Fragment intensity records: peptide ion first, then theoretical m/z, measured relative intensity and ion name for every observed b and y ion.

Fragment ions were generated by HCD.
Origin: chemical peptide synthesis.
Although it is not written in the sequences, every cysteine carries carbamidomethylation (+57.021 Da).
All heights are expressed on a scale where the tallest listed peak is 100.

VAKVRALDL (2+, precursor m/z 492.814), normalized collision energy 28
132.102 12 y1
171.113 26 b2
247.129 17 y2
299.208 5 b3
313.211 1 b6++
360.213 2 y3
369.753 13 b7++
398.276 7 b4
407.761 100 y7++
427.266 79 b8++
443.279 91 y8++
554.377 4 b5
587.351 24 y5
625.414 4 b6
686.420 62 y6
738.498 13 b7
814.515 64 y7
853.525 13 b8
885.552 30 y8

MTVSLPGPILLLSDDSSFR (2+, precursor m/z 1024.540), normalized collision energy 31
175.119 2 y1
233.095 8 b2
332.164 5 b3
419.196 13 b4
496.251 17 y4
532.280 3 b5
611.278 12 y5
681.867 4 y12++
726.305 2 y6
758.904 23 y14++
813.337 16 y7
815.446 3 y15++
926.421 16 y8
1039.505 17 y9
1152.589 15 y10
1265.674 2 y11
1362.726 9 y12
1419.748 9 y13
1516.801 100 y14
1629.885 3 y15
1716.917 5 y16

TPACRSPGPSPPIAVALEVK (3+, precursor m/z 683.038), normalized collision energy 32
147.113 16 y1
199.108 15 b2
246.181 17 y2
270.145 4 b3
337.158 2 b6++
375.224 5 y3
385.684 2 b7++
414.195 8 b8++
462.721 5 b9++
470.297 15 y9++
488.308 5 y4
506.237 22 b10++
518.824 100 y10++
554.764 8 b11++
559.345 9 y5
586.277 3 b5
603.290 4 b12++
658.413 10 y6
659.832 6 b13++
673.309 8 b6
687.903 2 y14++
695.351 8 b14++
729.451 19 y7
744.885 5 b15++
780.404 7 b16++
809.470 2 y16++
827.383 22 b8
842.535 10 y8
889.485 14 y17++
901.467 2 b18++
925.004 21 y18++
939.587 48 y9
973.530 5 y19++
1011.468 39 b10
1036.640 30 y10
1123.672 8 y11
1220.725 1 y12

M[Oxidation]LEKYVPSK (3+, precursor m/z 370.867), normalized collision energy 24
147.113 13 y1
166.102 17 y3++
215.637 1 y4++
234.145 24 y2
261.127 5 b2
331.198 100 y3
341.167 2 b5++
361.216 2 y6++
390.169 5 b3
425.737 3 y7++
430.266 9 y4
482.279 4 y8++
518.264 9 b4
593.329 4 y5
681.328 29 b5
721.424 2 y6
780.396 3 b6

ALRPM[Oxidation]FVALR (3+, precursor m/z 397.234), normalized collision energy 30
171.118 3 b3++
175.119 28 y1
185.128 12 b2
219.645 2 b4++
229.658 2 y4++
288.203 9 y2
293.163 15 b5++
341.230 18 b3
359.240 100 y3
366.697 7 b6++
416.231 5 b7++
425.236 7 y7++
458.309 33 y4
503.287 50 y8++
559.829 35 y9++
585.318 31 b5
605.377 21 y5
732.386 20 b6
849.465 3 y7

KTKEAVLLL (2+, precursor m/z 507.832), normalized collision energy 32
132.102 24 y1
230.150 5 b2
245.186 45 y2
329.200 4 b6++
358.245 4 b3
385.742 21 b7++
442.284 7 b8++
487.287 3 b4
558.325 13 b5
657.393 34 b6
770.477 100 b7
785.513 4 y7
883.561 19 b8
886.561 2 y8

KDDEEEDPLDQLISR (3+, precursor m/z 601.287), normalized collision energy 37
175.119 18 y1
244.129 6 b2
262.151 24 y2
359.156 9 b3
375.235 51 y3
431.159 2 b7++
471.274 10 y8++
479.685 5 b8++
488.199 8 b4
488.319 39 y4
616.378 53 y5
617.241 13 b5
731.405 96 y6
746.284 22 b6
844.489 17 y7
861.311 100 b7
941.541 9 y8
958.364 6 b8
1071.448 6 b9
1186.475 5 b10
1314.533 2 b11

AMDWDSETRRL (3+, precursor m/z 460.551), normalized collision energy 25
132.102 3 y1
203.085 5 b2
318.112 2 b3
381.217 4 y6++
438.730 4 y7++
531.770 18 y8++
589.283 100 y9++
654.804 16 y10++

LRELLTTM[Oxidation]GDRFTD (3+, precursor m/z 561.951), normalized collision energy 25
134.045 24 y1
235.092 16 y2
256.663 1 b4++
270.192 3 b2
313.205 3 b5++
355.659 3 y6++
363.729 14 b6++
382.161 3 y3
399.235 2 b3
414.253 5 b7++
429.177 32 y7++
479.700 50 y8++
487.771 2 b8++
512.319 21 b4
516.281 1 b9++
530.224 12 y9++
538.262 8 y4
586.766 2 y10++
625.403 51 b5
651.845 13 b11++
653.289 12 y5
710.310 100 y6
725.380 24 b12++
726.451 40 b6
775.903 28 b13++
827.499 22 b7
857.346 52 y7
958.393 18 y8
1059.441 6 y9

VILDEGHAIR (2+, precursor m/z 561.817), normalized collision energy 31
175.119 11 y1
213.160 34 b2
288.203 3 y2
326.244 1 b3
341.685 5 y6++
359.240 6 y3
399.199 9 y7++
455.741 36 y8++
496.299 5 y4
512.283 14 y9++
553.320 20 y5
682.363 29 y6
797.390 50 y7
835.431 1 b8
910.474 100 y8
1023.558 6 y9

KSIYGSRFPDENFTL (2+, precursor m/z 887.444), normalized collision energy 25
216.134 6 b2
233.150 9 y2
329.218 10 b3
380.218 3 y3
492.282 7 b4
576.296 4 b10++
623.304 6 y5
640.817 5 b11++
697.839 23 b12++
771.373 78 b13++
792.436 5 b7
821.897 100 b14++
835.383 10 y7
939.505 12 b8
982.452 5 y8
1138.553 2 y9
1151.584 11 b10
1225.585 3 y10
1280.627 3 b11
1282.606 9 y11
1445.670 7 y12
1541.738 2 b13